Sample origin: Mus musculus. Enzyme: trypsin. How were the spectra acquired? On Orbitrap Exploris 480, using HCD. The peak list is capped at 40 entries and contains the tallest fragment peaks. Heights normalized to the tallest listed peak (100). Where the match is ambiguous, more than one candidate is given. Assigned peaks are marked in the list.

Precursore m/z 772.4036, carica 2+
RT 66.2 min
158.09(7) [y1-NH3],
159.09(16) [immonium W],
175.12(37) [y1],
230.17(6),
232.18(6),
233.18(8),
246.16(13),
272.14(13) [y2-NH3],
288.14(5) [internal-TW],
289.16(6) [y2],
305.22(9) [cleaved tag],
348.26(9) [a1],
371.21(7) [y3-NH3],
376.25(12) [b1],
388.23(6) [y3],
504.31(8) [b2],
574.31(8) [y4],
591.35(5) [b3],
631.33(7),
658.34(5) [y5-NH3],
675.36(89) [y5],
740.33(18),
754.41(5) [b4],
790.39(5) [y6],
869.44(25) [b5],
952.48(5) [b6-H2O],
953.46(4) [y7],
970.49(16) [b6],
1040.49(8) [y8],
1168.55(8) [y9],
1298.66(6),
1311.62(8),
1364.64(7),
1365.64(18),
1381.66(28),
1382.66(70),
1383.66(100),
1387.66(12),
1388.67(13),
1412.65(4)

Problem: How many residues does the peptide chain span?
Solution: 10 residues.

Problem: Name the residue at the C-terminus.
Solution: Arginine (R)

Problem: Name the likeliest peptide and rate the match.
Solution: [TMTpro]-AQSYDTWVNR
ID confidence: firm, 99%
Runners-up: n/a